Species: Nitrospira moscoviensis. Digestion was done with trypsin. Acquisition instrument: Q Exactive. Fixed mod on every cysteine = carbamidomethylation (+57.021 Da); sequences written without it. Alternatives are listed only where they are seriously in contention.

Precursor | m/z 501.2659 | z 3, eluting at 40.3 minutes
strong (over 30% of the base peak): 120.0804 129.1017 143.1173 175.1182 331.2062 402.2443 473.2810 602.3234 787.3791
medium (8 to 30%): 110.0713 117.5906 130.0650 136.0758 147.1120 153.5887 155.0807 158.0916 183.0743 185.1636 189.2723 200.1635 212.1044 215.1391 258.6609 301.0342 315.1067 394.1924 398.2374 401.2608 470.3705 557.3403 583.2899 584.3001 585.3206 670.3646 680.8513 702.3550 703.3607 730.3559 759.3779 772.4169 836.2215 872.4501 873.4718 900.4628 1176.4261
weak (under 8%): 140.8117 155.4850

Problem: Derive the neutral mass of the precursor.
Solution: Neutral mass: 1500.776 Da; formula: (m/z − 1.00728) × 3.

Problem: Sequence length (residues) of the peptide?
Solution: Number of residues: 15.

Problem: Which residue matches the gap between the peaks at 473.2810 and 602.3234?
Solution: Here the gap is 129.0424, a match for glutamate (E) with its residue mass of 129.0426.

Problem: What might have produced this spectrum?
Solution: {"RPNTGGFGLEAAGVR": "almost certain, 99%"}

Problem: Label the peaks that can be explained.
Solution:
175.1182,y(1)
331.2062,y(3)
402.2443,y(4)
473.2810,y(5)
602.3234,y(6)
772.4169,y(8)
583.2899,b(6)
730.3559,b(7)
787.3791,b(8)
394.1924,b(8) 2+
900.4628,b(9)
158.0916,y(1)-NH3
120.0804,Imm-F

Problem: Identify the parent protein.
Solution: Mercuric reductase (merA, A0A0K2GIB4), residues 356 to 370.

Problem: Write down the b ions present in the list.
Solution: b6, b7, b8 and b9.

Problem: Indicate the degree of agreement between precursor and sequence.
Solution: Calculated m/z: 501.2672; error: -2.6 ppm.